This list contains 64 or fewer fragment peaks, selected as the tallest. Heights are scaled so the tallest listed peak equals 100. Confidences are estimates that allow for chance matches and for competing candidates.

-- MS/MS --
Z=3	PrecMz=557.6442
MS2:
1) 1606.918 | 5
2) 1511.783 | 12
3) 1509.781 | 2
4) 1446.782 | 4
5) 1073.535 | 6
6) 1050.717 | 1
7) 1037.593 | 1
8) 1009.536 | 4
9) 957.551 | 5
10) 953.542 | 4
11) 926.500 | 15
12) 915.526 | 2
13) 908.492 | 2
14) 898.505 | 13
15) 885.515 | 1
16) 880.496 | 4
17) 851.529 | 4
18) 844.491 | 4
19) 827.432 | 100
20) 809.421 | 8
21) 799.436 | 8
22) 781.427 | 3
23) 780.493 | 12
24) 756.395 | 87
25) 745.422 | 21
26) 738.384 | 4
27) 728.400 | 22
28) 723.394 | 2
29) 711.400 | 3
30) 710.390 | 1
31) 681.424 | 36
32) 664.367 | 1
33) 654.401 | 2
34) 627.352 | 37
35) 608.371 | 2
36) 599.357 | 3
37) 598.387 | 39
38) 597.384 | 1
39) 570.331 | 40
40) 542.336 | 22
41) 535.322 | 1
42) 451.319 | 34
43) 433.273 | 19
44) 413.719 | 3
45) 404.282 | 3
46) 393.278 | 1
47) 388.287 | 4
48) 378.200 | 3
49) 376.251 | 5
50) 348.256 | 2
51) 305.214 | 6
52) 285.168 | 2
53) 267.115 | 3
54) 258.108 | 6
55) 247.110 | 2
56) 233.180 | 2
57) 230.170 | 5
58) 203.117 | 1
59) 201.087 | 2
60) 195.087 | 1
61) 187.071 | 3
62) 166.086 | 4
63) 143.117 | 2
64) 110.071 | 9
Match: (+304.21)-AGHGEAVM(+15.99)FK(+304.21)
Confidence in the match: firm, 99%
Also possible: none in contention
Mods: a TMTpro tag on the N-terminus, oxidation on M8 and a TMTpro tag on K10; Chemical formula: C62[13C]14H121N15[15N]4O20S; Theoretical neutral mass: 1669.9107 Da; Mass error: +0.0 ppm; Share of listed intensity explained: 87%; Species: Mus musculus; Residues whose order the peaks leave open: none
Fragment assignments: immonium H 110.071; int. GE 187.071; int. GH 195.087; int. EA 201.087; int. VM(+15.99) 247.110; int. GEA 258.108; tag ion 305.214; a1 348.256; b1 376.251; b2 433.273; y1 451.319; a3 542.336; b3 570.331; y2 598.387; a4 599.357; b4 627.352; y3-64 681.424; y3-17 728.400; b5-18 738.384; y3 745.422; b5 756.395; y4-64 780.493; a6 799.436; b6-18 809.421; b6 827.432; y4 844.491; y5-64 851.529; y5-17 898.505; b7-18 908.492; y5 915.526; b7 926.500; b8-64 1009.536; y7-64 1037.593; b8 1073.535

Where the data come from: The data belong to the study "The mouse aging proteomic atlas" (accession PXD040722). The biological source of the sample is Mus musculus. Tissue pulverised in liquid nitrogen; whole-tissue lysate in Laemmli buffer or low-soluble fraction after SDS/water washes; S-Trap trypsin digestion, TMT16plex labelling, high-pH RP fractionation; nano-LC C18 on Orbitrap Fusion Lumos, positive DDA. Digestion of the proteins employed trypsin. Recorded on Orbitrap Fusion Lumos.